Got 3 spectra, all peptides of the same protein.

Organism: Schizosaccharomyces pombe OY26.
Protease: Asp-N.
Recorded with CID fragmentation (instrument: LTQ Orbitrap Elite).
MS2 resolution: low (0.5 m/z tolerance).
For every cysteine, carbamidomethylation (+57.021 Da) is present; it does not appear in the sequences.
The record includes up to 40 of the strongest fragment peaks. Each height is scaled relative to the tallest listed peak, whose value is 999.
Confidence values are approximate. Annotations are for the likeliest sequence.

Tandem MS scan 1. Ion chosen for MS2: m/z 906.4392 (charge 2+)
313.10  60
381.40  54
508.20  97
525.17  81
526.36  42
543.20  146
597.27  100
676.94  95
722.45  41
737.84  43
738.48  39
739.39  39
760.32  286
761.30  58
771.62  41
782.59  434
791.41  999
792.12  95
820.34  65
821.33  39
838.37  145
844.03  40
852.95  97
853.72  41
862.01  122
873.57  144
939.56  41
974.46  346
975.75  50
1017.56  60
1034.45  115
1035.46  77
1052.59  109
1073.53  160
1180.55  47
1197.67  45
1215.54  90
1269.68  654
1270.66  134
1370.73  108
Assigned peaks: {"597.27": "y_5", "760.32": "y_6", "873.57": "y_7", "974.46": "y_8", "1073.53": "y_9", "1269.68": "y_11", "1370.73": "y_12", "791.41": "y_14²⁺", "543.20": "b_5", "739.39": "b_7", "838.37": "b_8", "939.56": "b_9", "1052.59": "b_10", "1215.54": "b_11", "862.01": "b_15²⁺", "676.94": "y_12-H2O²⁺", "782.59": "y_14-H2O²⁺", "525.17": "b_5-H2O", "722.45": "b_7-NH3", "820.34": "b_8-H2O", "1034.45": "b_10-H2O", "1197.67": "b_11-H2O", "852.95": "b_15-H2O²⁺", "761.30": "y_6 M+1", "1270.66": "y_11 M+1"}
ID: DDPNTPVVTIYSEKYA
Conf.: 0.99

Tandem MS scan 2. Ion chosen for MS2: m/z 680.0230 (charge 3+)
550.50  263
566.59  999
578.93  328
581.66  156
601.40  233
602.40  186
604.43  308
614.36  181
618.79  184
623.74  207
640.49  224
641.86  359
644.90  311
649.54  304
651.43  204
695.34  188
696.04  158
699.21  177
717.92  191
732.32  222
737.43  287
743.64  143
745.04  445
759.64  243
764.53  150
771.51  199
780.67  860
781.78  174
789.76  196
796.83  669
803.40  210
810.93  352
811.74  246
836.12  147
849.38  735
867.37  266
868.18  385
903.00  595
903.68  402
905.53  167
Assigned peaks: {"695.34": "y_12²⁺", "745.04": "y_13²⁺", "780.67": "y_14²⁺", "849.38": "y_15²⁺", "566.59": "y_15³⁺", "905.53": "y_16²⁺", "641.86": "y_17³⁺", "550.50": "b_5", "649.54": "b_6", "604.43": "b_11²⁺", "737.43": "b_13²⁺", "810.93": "b_14²⁺", "867.37": "b_15²⁺", "578.93": "b_15³⁺", "903.00": "b_16²⁺"}
ID: DLLHAVPSMRSHEFIAKS
Conf.: 0.99

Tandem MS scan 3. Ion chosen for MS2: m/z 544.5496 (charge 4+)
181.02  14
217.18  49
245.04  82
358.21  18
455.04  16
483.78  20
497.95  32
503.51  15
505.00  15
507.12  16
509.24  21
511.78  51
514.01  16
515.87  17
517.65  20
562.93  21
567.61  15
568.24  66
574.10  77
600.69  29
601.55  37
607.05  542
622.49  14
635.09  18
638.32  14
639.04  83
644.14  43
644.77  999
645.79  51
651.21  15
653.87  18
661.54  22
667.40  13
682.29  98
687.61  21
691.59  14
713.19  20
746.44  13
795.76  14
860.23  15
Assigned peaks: {"682.29": "y_12²⁺", "607.05": "y_16³⁺", "687.61": "y_18³⁺", "245.04": "b_2", "568.24": "b_5-H2O", "217.18": "a_2"}
ID: DELVEVKGSERKAVFKNLN
Conf.: 0.99

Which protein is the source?
Sulfide:quinone oxidoreductase, mitochondrial (hmt2, O94284).

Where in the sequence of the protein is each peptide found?
DDPNTPVVTIYSEKYA (163-178), DELVEVKGSERKAVFKNLN (266-284), DLLHAVPSMRSHEFIAKS (294-311).

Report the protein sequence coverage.
12%, that is 53 of 459 residues.